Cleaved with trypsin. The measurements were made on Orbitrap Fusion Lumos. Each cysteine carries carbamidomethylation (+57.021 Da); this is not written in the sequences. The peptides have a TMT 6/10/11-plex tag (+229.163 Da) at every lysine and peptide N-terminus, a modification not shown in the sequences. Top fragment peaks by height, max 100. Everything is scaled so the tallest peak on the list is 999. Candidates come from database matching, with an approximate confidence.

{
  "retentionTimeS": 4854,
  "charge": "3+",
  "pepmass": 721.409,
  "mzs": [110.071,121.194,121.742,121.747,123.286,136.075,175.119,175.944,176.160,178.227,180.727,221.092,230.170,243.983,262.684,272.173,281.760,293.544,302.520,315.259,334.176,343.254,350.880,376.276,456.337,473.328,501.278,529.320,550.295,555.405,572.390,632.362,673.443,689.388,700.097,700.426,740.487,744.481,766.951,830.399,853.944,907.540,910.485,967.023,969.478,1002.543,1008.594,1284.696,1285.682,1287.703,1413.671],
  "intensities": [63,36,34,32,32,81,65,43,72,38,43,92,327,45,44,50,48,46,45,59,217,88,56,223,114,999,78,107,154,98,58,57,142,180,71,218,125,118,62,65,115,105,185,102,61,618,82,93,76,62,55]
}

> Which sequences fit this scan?
LLVQGPPELRAEETQPR (prob. 99%)

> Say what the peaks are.
y1 +R 175.119 | y2 +P 272.173 | y4 +TQ 501.278 | y7 +AEE 830.399 | y9 2+ +LR 550.295 | y15 2+ 853.944 | y16 2+ +L 910.485 | b1 +L 343.254 | b2 +L 456.337 | b3 +V 555.405 | b5 +QG 740.487 | b12 2+ 766.951 | y8-NH3 969.478 | a1 315.259 | cleaved tag 230.170

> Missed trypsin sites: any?
1 skipped, after R10.

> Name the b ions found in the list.
b1, b2, b3, b5 and b12.